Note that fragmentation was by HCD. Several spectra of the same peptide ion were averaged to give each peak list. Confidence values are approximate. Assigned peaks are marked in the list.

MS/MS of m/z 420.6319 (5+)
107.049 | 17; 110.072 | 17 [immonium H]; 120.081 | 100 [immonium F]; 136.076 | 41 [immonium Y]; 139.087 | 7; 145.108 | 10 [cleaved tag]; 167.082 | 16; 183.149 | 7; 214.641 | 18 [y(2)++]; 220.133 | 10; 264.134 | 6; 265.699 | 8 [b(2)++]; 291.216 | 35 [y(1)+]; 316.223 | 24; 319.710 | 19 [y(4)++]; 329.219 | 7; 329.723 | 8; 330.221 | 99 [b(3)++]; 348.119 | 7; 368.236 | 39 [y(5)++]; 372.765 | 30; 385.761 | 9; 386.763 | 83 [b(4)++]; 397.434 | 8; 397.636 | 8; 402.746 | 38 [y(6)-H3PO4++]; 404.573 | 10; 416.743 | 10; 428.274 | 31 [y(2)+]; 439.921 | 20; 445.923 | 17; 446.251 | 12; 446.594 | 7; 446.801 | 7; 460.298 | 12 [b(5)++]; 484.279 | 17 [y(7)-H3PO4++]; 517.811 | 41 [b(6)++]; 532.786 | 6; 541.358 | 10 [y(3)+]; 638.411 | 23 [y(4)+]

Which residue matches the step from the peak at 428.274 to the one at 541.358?
The spacing comes out at 113.084. That corresponds to leucine or isoleucine (L/I), residue mass 113.084.

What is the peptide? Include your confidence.
[iTRAQ4plex]-LK[iTRAQ4plex]ELFDYS[Phospho]PPLHK[iTRAQ4plex]
Confidence in the match: 98%
Not ruled out: -